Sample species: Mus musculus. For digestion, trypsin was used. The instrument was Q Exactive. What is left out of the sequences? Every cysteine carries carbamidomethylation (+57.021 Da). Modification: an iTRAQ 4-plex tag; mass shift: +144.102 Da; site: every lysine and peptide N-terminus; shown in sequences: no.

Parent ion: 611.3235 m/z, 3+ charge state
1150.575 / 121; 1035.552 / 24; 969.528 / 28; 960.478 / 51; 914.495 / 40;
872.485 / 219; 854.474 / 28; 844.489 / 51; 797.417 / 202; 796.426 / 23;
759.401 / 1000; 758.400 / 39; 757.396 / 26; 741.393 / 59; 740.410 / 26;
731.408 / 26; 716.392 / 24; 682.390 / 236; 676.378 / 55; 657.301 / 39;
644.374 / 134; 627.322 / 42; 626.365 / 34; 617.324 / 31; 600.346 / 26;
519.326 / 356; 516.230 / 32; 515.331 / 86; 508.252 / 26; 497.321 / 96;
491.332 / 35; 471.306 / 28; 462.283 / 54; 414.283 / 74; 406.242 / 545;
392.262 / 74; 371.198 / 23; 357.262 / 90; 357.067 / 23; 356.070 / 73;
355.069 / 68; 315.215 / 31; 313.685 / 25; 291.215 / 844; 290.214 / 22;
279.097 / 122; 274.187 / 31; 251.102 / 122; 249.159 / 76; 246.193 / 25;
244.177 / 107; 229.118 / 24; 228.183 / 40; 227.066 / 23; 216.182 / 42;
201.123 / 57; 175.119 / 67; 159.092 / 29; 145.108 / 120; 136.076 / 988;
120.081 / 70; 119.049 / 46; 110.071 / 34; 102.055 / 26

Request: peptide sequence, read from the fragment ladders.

For precursor m/z 611.3235 and charge 3+: neutral mass 1830.949 Da.

y ions in order from the C-terminus, measured from water plus a proton (19.018):
y1 291.215: +272.197 = K(+144.10)
y2 406.242: +115.027 = D
y3 519.326: +113.084 = L/I
y4 682.390: +163.064 = Y
y5 797.417: +115.027 = D
y6 960.478: +163.061 = Y
The gap from the last y ion to the whole peptide (MH+) is 871.48, which corresponds to an unassigned stretch

From the N-terminus, the b series, with one proton (1.007) as its origin:
b1 244.177: +243.170 = V with the terminal +144.10
b2 357.262: +113.085 = L/I
b3 414.283: +57.021 = G
b4 515.331: +101.048 = T
b5 644.374: +129.043 = E
b6 759.401: +115.027 = D
b7 872.485: +113.084 = L/I
b8 1035.552: +163.067 = Y
b9 1150.575: +115.023 = D

Peptide matched to the spectrum: VLGTEDLYDYIDK, computed mass 1830.949 Da. The ladders do not distinguish L from I.

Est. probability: 99%
Matched peaks:
imm. E 102.055
imm. Y 136.076
tag ion 145.108
internal-DL-CO 201.123
a1+ 216.182
internal-DL 229.118
b1+ 244.177
internal-YD-CO 251.102
y1-NH3+ 274.187
internal-YD 279.097
y1+ 291.215
b2+ 357.262
y2+ 406.242
b3+ 414.283
b4-H2O+ 497.321
b4+ 515.331
y3+ 519.326
b5-H2O+ 626.365
b5+ 644.374
y4+ 682.390
a6+ 731.408
b6-H2O+ 741.393
b6+ 759.401
y5+ 797.417
a7+ 844.489
b7-H2O+ 854.474
b7+ 872.485
y6+ 960.478
b8+ 1035.552
b9+ 1150.575